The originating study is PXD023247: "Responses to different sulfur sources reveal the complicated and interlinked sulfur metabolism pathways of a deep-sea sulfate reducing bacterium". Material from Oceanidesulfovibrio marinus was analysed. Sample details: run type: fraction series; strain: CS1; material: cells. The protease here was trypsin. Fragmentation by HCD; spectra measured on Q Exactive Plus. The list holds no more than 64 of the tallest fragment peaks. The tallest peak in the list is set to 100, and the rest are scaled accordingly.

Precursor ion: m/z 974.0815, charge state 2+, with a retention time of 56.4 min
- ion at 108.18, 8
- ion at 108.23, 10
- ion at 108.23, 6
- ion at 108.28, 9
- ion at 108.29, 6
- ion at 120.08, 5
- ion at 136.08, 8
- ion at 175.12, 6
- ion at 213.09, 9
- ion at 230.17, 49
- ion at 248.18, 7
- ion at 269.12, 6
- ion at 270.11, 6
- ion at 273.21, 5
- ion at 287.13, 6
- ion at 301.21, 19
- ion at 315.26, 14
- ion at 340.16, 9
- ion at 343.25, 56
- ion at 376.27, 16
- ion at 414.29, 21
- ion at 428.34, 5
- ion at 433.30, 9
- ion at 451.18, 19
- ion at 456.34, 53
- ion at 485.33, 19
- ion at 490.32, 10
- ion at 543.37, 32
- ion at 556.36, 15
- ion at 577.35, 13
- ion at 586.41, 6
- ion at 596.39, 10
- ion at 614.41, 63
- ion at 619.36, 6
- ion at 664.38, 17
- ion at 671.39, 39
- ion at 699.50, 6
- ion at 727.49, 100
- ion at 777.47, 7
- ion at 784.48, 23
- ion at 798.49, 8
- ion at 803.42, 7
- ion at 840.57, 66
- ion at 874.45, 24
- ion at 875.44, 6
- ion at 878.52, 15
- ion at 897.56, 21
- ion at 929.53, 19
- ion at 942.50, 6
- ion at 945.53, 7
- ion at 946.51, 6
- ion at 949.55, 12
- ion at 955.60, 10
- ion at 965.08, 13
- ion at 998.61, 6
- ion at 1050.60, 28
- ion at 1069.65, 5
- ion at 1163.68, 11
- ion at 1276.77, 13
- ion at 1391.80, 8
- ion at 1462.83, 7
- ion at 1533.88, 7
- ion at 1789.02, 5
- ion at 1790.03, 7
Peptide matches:
* [TMT6plex]-ALAADLITATLSSGGK[TMT6plex] (confidence 99%)
Modifications: a TMT 6/10/11-plex tag on the N-terminus and a TMT 6/10/11-plex tag on K16; Precursor mass error: +1.6 ppm; Explained intensity: 39%; Bonds covered: 15 of 15; Neutral mass: 1946.148 Da
Fragment assignments: 230.17 cleaved tag; 273.21 a1+; 301.21 b1+; 376.27 y1+; 414.29 b2+; 433.30 y2+; 485.33 b3+; 490.32 y3+; 556.36 b4+; 577.35 y4+; 664.38 y5+; 671.39 b5+; 777.47 y6+; 784.48 b6+; 878.52 y7+; 897.56 b7+; 949.55 y8+; 965.08 parent-H2O++; 998.61 b8+; 1050.60 y9+; 1069.65 b9+; 1163.68 y10+; 1276.77 y11+; 1391.80 y12+; 1462.83 y13+; 1533.88 y14+